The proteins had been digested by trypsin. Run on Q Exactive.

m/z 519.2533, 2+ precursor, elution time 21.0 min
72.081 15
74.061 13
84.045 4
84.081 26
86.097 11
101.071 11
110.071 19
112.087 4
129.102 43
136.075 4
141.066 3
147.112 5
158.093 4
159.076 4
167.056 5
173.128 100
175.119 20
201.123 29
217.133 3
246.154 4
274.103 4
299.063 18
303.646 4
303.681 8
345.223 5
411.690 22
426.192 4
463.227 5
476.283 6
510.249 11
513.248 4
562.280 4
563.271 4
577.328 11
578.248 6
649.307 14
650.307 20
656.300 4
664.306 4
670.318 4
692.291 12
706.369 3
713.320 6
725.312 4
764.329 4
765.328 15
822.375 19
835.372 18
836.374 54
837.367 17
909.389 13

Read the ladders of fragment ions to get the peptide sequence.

Taking the precursor at m/z 519.2533 with its charge of 2+, we get a neutral mass of 1036.492 Da.

The y ions, taken from the C-terminus, build up from water plus a proton (19.018):
y1 175.119: +156.101 = R
y? 463.227: +288.108 = a gap consistent with C(+57.02) + K, or C(+57.02) + Q
y? 578.248: +115.021 = D
y? 725.312: +147.064 = F
y? 822.375: +97.063 = P
y? 909.389: +87.014 = S
From the last y ion to the whole peptide (MH+): 128.11 = K

Partial sequence: KSPFD[gap 288.108]R.

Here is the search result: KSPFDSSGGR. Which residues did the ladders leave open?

288.108 = SSGG (calculated 288.107)
Calculated mass 1036.494 Da; observed 1036.492 Da.

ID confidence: 0.99
Assigned peaks: 84.081 imm. K-NH3, 112.087 imm. R-NH3, 158.093 y1-NH3, 175.119 y1, 411.690 y8++, 463.227 y5, 510.249 prec-H2O++, 578.248 y6, 725.312 y7, 822.375 y8, 909.389 y9